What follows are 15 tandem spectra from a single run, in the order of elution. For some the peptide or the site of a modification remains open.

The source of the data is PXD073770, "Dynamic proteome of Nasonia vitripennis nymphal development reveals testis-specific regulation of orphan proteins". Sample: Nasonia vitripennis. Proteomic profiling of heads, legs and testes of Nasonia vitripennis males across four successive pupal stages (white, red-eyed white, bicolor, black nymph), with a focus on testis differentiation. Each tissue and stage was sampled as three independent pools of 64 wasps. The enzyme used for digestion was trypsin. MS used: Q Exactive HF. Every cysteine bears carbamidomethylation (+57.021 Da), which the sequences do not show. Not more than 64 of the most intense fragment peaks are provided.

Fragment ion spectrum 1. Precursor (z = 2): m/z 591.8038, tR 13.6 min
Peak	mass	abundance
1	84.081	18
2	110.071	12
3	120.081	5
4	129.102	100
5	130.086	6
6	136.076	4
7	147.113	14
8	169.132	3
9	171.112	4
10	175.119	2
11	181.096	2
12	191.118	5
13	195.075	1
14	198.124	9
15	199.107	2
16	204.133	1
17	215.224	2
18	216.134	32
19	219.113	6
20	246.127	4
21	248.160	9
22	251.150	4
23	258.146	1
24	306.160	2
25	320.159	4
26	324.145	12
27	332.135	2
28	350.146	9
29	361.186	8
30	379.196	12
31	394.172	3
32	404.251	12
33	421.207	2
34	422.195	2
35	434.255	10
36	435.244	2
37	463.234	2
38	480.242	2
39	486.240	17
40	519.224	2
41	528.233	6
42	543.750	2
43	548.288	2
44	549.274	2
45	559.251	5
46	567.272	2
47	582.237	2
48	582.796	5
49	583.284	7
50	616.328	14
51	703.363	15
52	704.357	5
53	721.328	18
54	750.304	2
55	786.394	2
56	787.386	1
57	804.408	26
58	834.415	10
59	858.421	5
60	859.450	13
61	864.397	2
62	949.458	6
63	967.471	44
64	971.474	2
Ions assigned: {"y1": 147.113, "y4": 404.251, "y6": 616.328, "y7": 703.363, "y8": 804.408, "y9": 967.471, "y10^2": 548.288, "b2": 216.134, "b3": 379.196, "b4": 480.242, "b5": 567.272, "y1-H2O": 129.102, "y1-NH3": 130.086, "y8-H2O": 786.394, "y8-NH3": 787.386, "y9-H2O": 949.458, "b2-H2O": 198.124, "b2-NH3": 199.107, "b3-H2O": 361.186, "b5-H2O": 549.274, "precursor-H2O^2": 582.796, "precursor-NH3^2": 583.284, "internal GTV": 258.146, "immonium K-NH3": 84.081, "immonium Y": 136.076}
Putative peptide: SKYTSPDGTVK - almost certain
Chemical formula: C51H83N13O19; Precursor mass error: +0.2 ppm; Explained intensity: 64%; Bonds covered: 7 of 10; Measured neutral mass: 1181.593 Da

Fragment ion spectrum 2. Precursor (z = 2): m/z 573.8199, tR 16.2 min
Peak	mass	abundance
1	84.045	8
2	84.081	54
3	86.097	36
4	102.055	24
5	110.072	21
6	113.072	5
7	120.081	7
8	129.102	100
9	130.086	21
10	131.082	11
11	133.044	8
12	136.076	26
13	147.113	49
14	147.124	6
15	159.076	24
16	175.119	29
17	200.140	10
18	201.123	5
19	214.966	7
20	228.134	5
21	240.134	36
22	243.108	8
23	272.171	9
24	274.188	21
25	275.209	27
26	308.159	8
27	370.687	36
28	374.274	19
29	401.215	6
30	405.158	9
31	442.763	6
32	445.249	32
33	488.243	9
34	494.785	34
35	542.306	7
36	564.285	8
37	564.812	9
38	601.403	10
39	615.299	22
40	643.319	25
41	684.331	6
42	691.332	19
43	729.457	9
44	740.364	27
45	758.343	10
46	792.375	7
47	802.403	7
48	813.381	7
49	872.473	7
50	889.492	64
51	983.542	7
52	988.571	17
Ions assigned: {"y1": 147.113, "y2": 275.209, "y3": 374.274, "y5": 601.403, "y6": 729.457, "y7": 889.492, "y7^2": 445.249, "y8": 988.571, "y8^2": 494.785, "b2": 159.076, "y1-H2O": 129.102, "y1-NH3": 130.086, "y7-NH3": 872.473, "b3-H2O": 240.134, "a2": 131.082, "precursor-H2O^2": 564.812, "internal NI-CO": 200.140, "internal TV": 201.123, "internal NI": 228.134, "internal QN": 243.108, "immonium Q-NH3": 84.045, "immonium K-NH3": 84.081, "immonium L/I": 86.097, "immonium C(cam)": 133.044}
Putative peptide: GTVCQNIVKK - almost certain
Chemical formula: C48H87N15O15S; Precursor mass error: +2.2 ppm; Explained intensity: 61%; Bonds covered: 7 of 9; Measured neutral mass: 1145.625 Da

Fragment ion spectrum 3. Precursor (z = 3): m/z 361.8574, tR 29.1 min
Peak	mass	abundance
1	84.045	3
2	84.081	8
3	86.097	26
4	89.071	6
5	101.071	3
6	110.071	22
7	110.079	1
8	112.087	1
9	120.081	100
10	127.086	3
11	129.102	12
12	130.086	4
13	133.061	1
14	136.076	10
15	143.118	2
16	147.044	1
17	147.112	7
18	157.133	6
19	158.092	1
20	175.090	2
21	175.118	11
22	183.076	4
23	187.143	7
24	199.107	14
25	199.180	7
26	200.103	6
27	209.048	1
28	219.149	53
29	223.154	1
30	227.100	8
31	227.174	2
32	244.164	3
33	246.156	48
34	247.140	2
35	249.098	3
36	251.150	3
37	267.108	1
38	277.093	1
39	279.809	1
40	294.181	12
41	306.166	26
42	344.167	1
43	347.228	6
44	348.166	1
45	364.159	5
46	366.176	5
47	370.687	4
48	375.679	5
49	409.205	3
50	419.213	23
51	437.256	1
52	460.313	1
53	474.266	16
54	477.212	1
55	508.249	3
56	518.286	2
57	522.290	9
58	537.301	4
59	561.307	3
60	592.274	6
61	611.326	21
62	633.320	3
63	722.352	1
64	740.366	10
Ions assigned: {"y1": 175.118, "y2": 246.156, "y4": 474.266, "y5": 611.326, "y5^2": 306.166, "y6": 740.366, "y6^2": 370.687, "y7^2": 419.213, "y7^3": 279.809, "b2": 247.140, "y1-NH3": 158.092, "y6-H2O": 722.352, "a2": 219.149, "internal PE-CO": 199.107, "internal HL-CO": 223.154, "internal PE": 227.100, "internal EH-H2O": 249.098, "internal HL": 251.150, "internal EH": 267.108, "internal PEH": 364.159, "internal HLD": 366.176, "internal PEHLD": 592.274, "immonium E-H2O": 84.045, "immonium L/I": 86.097, "immonium H": 110.071, "immonium R-NH3": 112.087, "immonium F": 120.081}
Putative peptide: FVPEHLDAR - almost certain
Chemical formula: C49H74N14O14; Precursor mass error: -0.5 ppm; Explained intensity: 73%; Bonds covered: 6 of 8; Measured neutral mass: 1082.550 Da

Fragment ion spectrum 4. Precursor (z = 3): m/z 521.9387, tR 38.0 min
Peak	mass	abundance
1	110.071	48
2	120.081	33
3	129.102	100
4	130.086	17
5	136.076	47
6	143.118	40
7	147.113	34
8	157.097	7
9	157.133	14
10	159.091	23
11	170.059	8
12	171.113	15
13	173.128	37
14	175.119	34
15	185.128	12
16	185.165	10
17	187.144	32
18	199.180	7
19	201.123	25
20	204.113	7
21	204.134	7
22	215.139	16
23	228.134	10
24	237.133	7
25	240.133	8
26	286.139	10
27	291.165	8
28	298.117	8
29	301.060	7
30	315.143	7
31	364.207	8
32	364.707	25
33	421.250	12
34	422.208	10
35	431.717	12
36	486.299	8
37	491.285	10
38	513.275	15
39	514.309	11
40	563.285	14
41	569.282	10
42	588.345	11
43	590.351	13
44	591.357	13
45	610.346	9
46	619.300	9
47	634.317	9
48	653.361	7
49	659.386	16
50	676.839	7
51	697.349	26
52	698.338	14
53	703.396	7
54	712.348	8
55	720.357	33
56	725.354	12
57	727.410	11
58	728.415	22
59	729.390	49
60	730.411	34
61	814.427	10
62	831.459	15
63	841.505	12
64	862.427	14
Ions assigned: {"y1": 175.119, "y5": 610.346, "y7": 862.427, "y7^2": 431.717, "y10^2": 619.300, "y12^2": 697.349, "b2": 171.113, "b3": 228.134, "a2": 143.118, "internal GVE": 286.139, "immonium H": 110.071, "immonium F": 120.081}
Putative peptide: AVGVEFVHDGQLHR - highly likely
Chemical formula: C69H106N22O20; Precursor mass error: -0.7 ppm; Explained intensity: 23%; Bonds covered: 6 of 13; Measured neutral mass: 1562.794 Da

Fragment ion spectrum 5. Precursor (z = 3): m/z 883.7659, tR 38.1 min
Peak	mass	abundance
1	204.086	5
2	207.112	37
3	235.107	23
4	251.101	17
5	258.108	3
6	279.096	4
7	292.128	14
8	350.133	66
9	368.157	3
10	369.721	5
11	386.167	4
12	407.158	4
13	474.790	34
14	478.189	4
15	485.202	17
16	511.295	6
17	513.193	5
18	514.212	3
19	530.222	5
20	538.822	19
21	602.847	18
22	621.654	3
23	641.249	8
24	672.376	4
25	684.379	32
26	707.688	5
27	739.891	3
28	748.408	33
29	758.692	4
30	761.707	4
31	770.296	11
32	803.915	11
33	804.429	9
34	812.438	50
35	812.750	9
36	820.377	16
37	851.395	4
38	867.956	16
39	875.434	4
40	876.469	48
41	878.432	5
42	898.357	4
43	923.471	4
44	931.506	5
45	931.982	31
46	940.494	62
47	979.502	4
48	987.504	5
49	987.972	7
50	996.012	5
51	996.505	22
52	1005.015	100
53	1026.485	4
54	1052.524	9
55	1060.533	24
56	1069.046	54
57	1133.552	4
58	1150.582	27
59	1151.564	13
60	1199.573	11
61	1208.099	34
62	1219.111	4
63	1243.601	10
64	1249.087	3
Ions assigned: {"y5": 511.295, "y7^2": 369.721, "y9^2": 474.790, "y10^2": 538.822, "y11^2": 602.847, "y12^2": 684.379, "y13^2": 748.408, "y14^2": 812.438, "y15^2": 876.469, "y16^2": 940.494, "y17^2": 1005.015, "y18^2": 1069.046, "y19^2": 1150.582, "y20^2": 1208.099, "y21^2": 1243.601, "b2": 235.107, "b3": 350.133, "b4": 513.193, "b5": 641.249, "b6": 770.296, "b7": 898.357, "y13-NH3^2": 739.891, "y15-NH3^2": 867.956, "y16-NH3^2": 931.982, "y17-H2O^2": 996.012, "y17-NH3^2": 996.505, "y18-NH3^2": 1060.533, "y20-NH3^2": 1199.573, "a2": 207.112, "a4": 485.202, "internal DY-CO": 251.101, "internal QE": 258.108, "internal DY": 279.096, "internal YQ": 292.128, "internal QEQ-H2O": 368.157, "internal QEQ": 386.167, "internal DYQ": 407.158, "internal ADYQ": 478.189}
Putative peptide: YADYQEQQQQYQQPIARPAPAR - almost certain
Chemical formula: C116H173N35O37; Precursor mass error: +1.0 ppm; Explained intensity: 85%; Bonds covered: 15 of 21; Measured neutral mass: 2648.276 Da

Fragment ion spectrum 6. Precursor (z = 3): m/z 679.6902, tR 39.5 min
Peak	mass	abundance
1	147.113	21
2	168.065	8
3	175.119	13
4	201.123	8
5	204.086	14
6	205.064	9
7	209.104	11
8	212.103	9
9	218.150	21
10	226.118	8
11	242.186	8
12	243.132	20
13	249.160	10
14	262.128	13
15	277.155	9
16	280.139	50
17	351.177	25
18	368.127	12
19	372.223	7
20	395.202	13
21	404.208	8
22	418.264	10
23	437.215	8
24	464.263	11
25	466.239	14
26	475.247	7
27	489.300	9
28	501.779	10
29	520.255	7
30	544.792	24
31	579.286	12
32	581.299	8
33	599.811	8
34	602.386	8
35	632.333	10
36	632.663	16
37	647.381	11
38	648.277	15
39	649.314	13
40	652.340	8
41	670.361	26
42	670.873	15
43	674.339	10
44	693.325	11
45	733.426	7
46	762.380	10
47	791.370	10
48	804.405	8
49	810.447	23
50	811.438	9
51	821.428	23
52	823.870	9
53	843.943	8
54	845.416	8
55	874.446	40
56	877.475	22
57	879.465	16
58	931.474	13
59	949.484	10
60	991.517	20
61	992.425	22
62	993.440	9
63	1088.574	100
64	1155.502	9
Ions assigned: {"y1": 147.113, "y2": 218.150, "y4": 418.264, "y5": 489.300, "y6": 602.386, "y7": 733.426, "y9": 877.475, "y10": 991.517, "y11": 1088.574, "y11^2": 544.792, "y16^2": 843.943, "y17^2": 879.465, "y18^3": 632.333, "b3": 280.139, "b4": 351.177, "b5": 464.263, "b6": 579.286, "b7": 693.325, "b8": 821.428, "b9": 949.484, "b9^2": 475.247, "y2-NH3": 201.123, "y12-H2O^2": 599.811, "b3-H2O": 262.128, "b8-NH3": 804.405, "b9-H2O": 931.474, "b9-H2O^2": 466.239, "internal AH": 209.104, "internal PN": 212.103, "internal QP": 226.118, "internal HALD": 437.215, "y18^3 iso1": 632.663}
Putative peptide: AAHALDNKQPNGSMLASIAK - almost certain
Chemical formula: C86H145N27O28S; Precursor mass error: +0.7 ppm; Explained intensity: 57%; Bonds covered: 16 of 19; Measured neutral mass: 2036.049 Da

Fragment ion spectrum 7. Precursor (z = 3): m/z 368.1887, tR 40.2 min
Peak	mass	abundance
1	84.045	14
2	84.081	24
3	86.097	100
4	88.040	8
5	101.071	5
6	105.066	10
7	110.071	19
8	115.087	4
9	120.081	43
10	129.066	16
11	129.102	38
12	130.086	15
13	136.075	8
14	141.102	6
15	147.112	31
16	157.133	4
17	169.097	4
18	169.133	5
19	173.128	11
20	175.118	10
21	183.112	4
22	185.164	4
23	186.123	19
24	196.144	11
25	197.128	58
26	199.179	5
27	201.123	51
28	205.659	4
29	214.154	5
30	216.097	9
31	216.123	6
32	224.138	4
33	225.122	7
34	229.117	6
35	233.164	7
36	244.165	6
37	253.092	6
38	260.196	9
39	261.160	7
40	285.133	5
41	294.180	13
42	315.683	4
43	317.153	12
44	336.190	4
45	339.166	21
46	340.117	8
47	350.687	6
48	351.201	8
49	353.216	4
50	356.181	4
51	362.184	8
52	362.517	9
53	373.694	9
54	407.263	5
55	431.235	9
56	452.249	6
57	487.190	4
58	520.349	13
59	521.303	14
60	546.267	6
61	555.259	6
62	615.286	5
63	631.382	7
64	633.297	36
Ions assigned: {"y1": 147.112, "y2": 294.180, "y3": 431.235, "y3^2": 216.123, "y4": 546.267, "y5": 633.297, "y5^2": 317.153, "y6^2": 373.694, "y1-H2O": 129.102, "y1-NH3": 130.086, "y5-H2O": 615.286, "b2-H2O": 224.138, "b2-NH3": 225.122, "b3-H2O": 339.166, "b4-H2O": 452.249, "a1": 101.071, "a2": 214.154, "precursor-H2O^3": 362.184, "internal LS-CO": 173.128, "internal LS-H2O": 183.112, "internal LS": 201.123, "internal ID": 229.117, "internal DH": 253.092, "internal HF": 285.133, "internal SDHF": 487.190, "immonium Q-NH3": 84.045, "immonium K-NH3": 84.081, "immonium L/I": 86.097, "immonium D": 88.040, "immonium H": 110.071, "immonium F": 120.081, "precursor-H2O^3 iso1": 362.517}
Putative peptide: QIDLSDHFK - almost certain
Chemical formula: C49H75N13O16; Precursor mass error: -1.1 ppm; Explained intensity: 65%; Bonds covered: 6 of 8; Measured neutral mass: 1101.544 Da

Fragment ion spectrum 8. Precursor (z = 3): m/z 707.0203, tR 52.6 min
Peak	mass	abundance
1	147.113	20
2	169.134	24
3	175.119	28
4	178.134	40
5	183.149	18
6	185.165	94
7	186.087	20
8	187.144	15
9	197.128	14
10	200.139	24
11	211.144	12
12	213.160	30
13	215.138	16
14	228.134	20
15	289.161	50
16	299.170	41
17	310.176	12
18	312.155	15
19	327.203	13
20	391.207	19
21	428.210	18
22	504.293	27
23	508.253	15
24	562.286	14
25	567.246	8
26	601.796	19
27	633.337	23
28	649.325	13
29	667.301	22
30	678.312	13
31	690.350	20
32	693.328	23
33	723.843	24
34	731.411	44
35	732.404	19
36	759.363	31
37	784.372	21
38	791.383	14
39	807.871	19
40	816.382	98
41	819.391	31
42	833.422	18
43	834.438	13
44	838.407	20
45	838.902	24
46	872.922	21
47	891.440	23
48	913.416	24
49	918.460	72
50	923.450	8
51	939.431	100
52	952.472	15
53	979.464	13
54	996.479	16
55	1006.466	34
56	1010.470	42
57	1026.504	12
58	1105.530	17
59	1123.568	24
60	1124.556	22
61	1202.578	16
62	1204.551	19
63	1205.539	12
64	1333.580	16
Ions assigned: {"y1": 147.113, "y7": 784.372, "y8": 913.416, "y9": 1026.504, "y10": 1123.568, "y10^2": 562.286, "b2": 228.134, "b6^2": 312.155, "b8": 833.422, "b9": 996.479, "b9-NH3": 979.464, "a2": 200.139}
Putative peptide: QVGHNSPLYPLESATSYQK - highly likely
Chemical formula: C94H143N25O31; Precursor mass error: +0.4 ppm; Explained intensity: 14%; Bonds covered: 8 of 18; Measured neutral mass: 2118.039 Da

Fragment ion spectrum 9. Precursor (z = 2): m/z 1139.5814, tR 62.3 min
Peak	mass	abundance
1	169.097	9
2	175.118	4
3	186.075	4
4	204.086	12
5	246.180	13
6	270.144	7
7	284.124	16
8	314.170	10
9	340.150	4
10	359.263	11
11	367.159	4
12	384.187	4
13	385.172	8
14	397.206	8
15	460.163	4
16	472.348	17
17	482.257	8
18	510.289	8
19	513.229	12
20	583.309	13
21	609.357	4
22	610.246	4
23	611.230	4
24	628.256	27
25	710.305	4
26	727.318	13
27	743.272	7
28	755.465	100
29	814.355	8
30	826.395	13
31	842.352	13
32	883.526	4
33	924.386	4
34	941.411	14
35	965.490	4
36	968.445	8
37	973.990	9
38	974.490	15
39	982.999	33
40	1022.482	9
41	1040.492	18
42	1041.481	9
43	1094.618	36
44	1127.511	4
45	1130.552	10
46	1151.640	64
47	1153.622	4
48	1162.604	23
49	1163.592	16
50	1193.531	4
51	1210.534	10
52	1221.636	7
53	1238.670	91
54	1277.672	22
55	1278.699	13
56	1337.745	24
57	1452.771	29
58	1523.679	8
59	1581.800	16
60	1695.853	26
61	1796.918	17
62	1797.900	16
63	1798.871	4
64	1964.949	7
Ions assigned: {"y2": 246.180, "y3": 359.263, "y4": 472.348, "y7": 755.465, "y8": 883.526, "y10": 1094.618, "y11": 1151.640, "y12": 1238.670, "y13": 1337.745, "y14": 1452.771, "y15": 1581.800, "y16": 1695.853, "y17": 1796.918, "y19^2": 982.999, "b3": 314.170, "b5": 482.257, "b6": 583.309, "b8": 826.395, "b9": 941.411, "b10": 1040.492, "b11": 1127.511, "b15": 1523.679, "y12-NH3": 1221.636, "y19-H2O^2": 973.990, "y19-NH3^2": 974.490, "b9-NH3": 924.386, "b10-H2O": 1022.482, "internal PA": 169.097, "internal PAT": 270.144, "internal DPA": 284.124, "internal PATN": 384.187, "internal DPAT": 385.172, "internal PGEL": 397.206, "internal TNED": 460.163, "internal PGELL": 510.289, "internal PATNE": 513.229, "internal PGELLV": 609.357, "internal PATNED": 628.256}
Putative peptide: VVDPATNEDVSGPNQPGELLVK - almost certain
Chemical formula: C98H160N26O36; Precursor mass error: -0.3 ppm; Explained intensity: 76%; Bonds covered: 14 of 21; Measured neutral mass: 2277.148 Da

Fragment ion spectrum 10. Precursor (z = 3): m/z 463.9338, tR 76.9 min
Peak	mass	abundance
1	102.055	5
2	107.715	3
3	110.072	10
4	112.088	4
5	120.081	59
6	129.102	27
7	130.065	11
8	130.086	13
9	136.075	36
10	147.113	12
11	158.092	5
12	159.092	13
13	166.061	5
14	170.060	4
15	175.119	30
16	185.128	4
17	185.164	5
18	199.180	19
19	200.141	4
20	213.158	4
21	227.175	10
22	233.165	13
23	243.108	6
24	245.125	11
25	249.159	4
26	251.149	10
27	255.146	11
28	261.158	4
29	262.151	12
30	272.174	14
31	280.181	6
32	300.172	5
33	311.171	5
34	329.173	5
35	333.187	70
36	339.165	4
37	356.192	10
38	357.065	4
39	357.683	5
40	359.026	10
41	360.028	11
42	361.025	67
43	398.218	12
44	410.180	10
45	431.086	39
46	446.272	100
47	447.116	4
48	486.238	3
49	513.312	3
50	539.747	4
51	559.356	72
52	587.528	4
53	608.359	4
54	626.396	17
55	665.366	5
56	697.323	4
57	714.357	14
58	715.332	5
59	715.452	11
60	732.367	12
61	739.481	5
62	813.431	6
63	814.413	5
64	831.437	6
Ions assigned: {"y1": 175.119, "y2": 262.151, "y3": 333.187, "y4": 446.272, "y5": 559.356, "y5^2": 280.181, "y7": 715.452, "b2": 243.108, "b3": 356.192, "b7": 732.367, "b8": 831.437, "y1-NH3": 158.092, "y2-NH3": 245.125, "b3-NH3": 339.165, "b4-NH3": 486.238, "b7-H2O": 714.357, "b7-NH3": 715.332, "b8-H2O": 813.431, "b8-NH3": 814.413, "internal LA": 185.128, "internal VI-CO": 185.164, "internal IL-CO": 199.180, "internal VI": 213.158, "internal IL": 227.175, "internal IF-CO": 233.165, "internal IF": 261.158, "immonium R-NH3": 112.088, "immonium F": 120.081}
Putative peptide: QNIFATGVILASR - almost certain
Chemical formula: C62H104N18O18; Precursor mass error: +1.4 ppm; Explained intensity: 56%; Bonds covered: 9 of 12; Measured neutral mass: 1388.780 Da

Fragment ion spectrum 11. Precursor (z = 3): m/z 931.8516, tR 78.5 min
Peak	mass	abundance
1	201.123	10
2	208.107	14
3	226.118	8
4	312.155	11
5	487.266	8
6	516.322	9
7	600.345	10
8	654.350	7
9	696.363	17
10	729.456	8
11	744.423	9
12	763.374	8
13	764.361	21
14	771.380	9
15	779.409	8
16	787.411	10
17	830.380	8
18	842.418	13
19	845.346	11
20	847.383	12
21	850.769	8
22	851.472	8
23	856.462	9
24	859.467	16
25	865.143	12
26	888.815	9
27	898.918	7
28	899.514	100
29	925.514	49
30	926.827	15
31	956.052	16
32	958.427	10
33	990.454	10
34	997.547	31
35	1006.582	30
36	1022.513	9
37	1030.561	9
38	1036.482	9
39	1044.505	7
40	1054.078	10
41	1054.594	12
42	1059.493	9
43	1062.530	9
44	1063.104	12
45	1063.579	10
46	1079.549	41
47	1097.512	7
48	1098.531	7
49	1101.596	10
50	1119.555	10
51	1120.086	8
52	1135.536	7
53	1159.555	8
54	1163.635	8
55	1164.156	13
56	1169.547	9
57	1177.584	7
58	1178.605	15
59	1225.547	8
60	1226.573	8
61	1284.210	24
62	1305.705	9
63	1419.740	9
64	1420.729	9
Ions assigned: {"y10": 1101.596, "y12": 1305.705, "y13": 1419.740, "y18^2": 997.547, "y19^2": 1054.078, "y23^3": 865.143, "b2": 201.123}
Putative peptide: ISPFNKLPVIQHNGFNLTESVAIVR - about even; else QPPGSSNLTLPPILAPAVAPCRPPVSR selected as M+1 - less likely
Another sequence also explains some of the peaks.
Measured neutral mass: 2792.533 Da

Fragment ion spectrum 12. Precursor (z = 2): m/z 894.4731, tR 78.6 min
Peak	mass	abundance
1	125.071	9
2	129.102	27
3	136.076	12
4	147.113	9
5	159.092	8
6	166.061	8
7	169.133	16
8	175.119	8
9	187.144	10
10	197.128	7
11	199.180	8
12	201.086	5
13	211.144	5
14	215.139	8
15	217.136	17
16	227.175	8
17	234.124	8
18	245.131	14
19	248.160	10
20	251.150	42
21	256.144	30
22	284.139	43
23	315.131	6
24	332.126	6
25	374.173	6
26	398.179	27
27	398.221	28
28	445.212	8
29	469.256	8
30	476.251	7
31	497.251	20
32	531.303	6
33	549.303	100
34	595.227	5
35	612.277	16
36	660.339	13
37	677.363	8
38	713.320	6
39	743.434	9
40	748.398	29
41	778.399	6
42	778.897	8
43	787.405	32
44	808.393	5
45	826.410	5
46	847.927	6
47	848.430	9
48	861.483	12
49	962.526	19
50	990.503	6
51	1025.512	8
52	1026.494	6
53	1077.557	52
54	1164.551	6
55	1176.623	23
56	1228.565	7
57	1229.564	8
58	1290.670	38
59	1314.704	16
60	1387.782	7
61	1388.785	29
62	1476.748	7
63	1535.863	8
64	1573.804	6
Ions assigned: {"y1": 147.113, "y2": 248.160, "y5": 549.303, "y6": 677.363, "y7": 748.398, "y8": 861.483, "y9": 962.526, "y10": 1077.557, "y11": 1176.623, "y12": 1290.670, "y13": 1476.748, "y14": 1573.804, "y14^2": 787.405, "b2": 215.139, "b7": 826.410, "y1-H2O": 129.102, "y6-NH3": 660.339, "y14-H2O^2": 778.399, "y14-NH3^2": 778.897, "b2-H2O": 197.128, "b7-H2O": 808.393, "a2": 187.144, "internal PW-CO": 256.144, "internal PW": 284.139, "internal PWN": 398.179, "internal PWNV": 497.251, "internal PWNVD": 612.277, "internal PWNVDT": 713.320, "immonium W": 159.092}
Putative peptide: LTPWNVDTIAQPGFTK - almost certain
Chemical formula: C83H126N20O24; Precursor mass error: +3.5 ppm; Explained intensity: 61%; Bonds covered: 12 of 15; Measured neutral mass: 1786.932 Da

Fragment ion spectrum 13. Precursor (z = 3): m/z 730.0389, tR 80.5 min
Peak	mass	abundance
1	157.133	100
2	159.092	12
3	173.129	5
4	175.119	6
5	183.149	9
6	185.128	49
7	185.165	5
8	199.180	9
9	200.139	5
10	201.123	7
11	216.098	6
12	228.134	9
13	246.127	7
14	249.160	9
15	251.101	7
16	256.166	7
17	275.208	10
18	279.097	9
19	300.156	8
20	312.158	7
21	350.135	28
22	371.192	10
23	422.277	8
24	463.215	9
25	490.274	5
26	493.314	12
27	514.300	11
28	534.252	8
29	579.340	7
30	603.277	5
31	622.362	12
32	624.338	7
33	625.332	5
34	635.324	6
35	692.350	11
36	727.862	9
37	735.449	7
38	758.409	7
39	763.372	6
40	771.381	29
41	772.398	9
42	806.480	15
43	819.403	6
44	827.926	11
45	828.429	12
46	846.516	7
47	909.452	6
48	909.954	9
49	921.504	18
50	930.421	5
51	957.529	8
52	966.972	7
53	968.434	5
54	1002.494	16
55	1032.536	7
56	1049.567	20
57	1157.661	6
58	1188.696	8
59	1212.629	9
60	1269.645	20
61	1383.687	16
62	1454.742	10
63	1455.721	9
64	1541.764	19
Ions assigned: {"y2": 275.208, "y3": 422.277, "y4": 493.314, "y5": 622.362, "y6": 735.449, "y7": 806.480, "y8": 921.504, "y9": 1049.567, "y10": 1212.629, "y11": 1269.645, "y11^2": 635.324, "y12": 1383.687, "y12^2": 692.350, "y13": 1454.742, "y13^2": 727.862, "y14": 1541.764, "y14^2": 771.381, "y15^2": 827.926, "y16^2": 909.452, "y17^2": 966.972, "y18^2": 1002.494, "b2": 185.128, "b3": 256.166, "b4": 371.192, "b5": 534.252, "y9-NH3": 1032.536, "y15-NH3^2": 819.403, "a2": 157.133, "internal LS-CO": 173.129, "internal LS": 201.123, "internal DY-CO": 251.101, "internal DY": 279.097, "internal IAD": 300.156, "internal ADY": 350.135, "y15^2 iso1": 828.429, "y16^2 iso1": 909.954}
Putative peptide: AIADYLSANGYQDALEAFKK - almost certain
Chemical formula: C99H150N24O32; Precursor mass error: +4.6 ppm; Explained intensity: 73%; Bonds covered: 17 of 19; Measured neutral mass: 2187.095 Da

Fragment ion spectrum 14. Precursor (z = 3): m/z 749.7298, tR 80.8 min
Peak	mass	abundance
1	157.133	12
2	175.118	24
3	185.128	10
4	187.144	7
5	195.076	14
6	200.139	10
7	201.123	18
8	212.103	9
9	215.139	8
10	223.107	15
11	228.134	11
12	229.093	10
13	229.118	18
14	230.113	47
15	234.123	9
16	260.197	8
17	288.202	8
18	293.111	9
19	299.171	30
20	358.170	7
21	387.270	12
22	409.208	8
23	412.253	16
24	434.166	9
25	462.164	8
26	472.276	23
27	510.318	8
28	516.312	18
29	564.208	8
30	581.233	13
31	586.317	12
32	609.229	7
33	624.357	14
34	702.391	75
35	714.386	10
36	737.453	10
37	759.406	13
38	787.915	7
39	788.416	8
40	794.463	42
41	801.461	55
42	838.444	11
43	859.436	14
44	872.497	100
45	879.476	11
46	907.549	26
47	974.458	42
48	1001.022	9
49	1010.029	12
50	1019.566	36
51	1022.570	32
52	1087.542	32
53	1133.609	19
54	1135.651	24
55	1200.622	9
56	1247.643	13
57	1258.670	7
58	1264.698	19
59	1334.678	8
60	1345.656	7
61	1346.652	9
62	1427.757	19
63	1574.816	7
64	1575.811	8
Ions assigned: {"y1": 175.118, "y4": 510.318, "y5": 624.357, "y6": 737.453, "y7": 794.463, "y8": 907.549, "y9": 1022.570, "y10": 1135.651, "y11": 1264.698, "y12": 1427.757, "y12^2": 714.386, "y13": 1574.816, "y13^2": 787.915, "y14^2": 838.444, "b2": 230.113, "b3": 358.170, "y17-NH3^2": 1001.022, "b2-H2O": 212.103, "y13^2 iso1": 788.416, "y13 iso1": 1575.811}
Putative peptide: TQQTLTFYELDLGLNHVVR - almost certain
Chemical formula: C101H159N27O31; Precursor mass error: -0.9 ppm; Explained intensity: 30%; Bonds covered: 14 of 18; Measured neutral mass: 2246.168 Da

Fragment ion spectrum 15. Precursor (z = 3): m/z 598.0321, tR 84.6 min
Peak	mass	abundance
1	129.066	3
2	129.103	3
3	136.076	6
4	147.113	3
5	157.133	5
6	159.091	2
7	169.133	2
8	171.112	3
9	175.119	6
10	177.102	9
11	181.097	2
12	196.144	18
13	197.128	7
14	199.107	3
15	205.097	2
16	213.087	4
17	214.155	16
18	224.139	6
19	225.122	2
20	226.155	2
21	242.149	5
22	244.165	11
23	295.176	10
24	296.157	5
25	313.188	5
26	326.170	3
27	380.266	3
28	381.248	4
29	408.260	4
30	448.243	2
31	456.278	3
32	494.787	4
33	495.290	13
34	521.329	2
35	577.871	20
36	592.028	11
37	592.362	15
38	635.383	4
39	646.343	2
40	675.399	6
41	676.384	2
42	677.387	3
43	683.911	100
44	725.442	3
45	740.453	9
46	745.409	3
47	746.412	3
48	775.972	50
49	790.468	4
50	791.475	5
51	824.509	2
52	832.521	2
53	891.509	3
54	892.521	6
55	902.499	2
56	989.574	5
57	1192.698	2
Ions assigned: {"y1": 175.119, "y9^2": 521.329, "y10^2": 577.871, "y11^2": 635.383, "y12^2": 683.911, "y13^2": 740.453, "y14^2": 775.972, "y15^2": 832.521, "b2": 242.149, "b3": 313.188, "y6-NH3": 725.442, "y7-NH3": 824.509, "y12-NH3^2": 675.399, "b2-H2O": 224.139, "b2-NH3": 225.122, "b3-H2O": 295.176, "b3-NH3": 296.157, "b4-H2O": 408.260, "a2": 214.155, "precursor-H2O^3": 592.028, "internal LG": 171.112, "internal PD": 213.087, "internal IPD": 326.170, "precursor-H2O^3 iso1": 592.362}
Putative peptide: QIAIPDLSLVLQLGRR - almost certain
Chemical formula: C80H142N24O22; Precursor mass error: +0.8 ppm; Explained intensity: 67%; Bonds covered: 8 of 15; Measured neutral mass: 1791.074 Da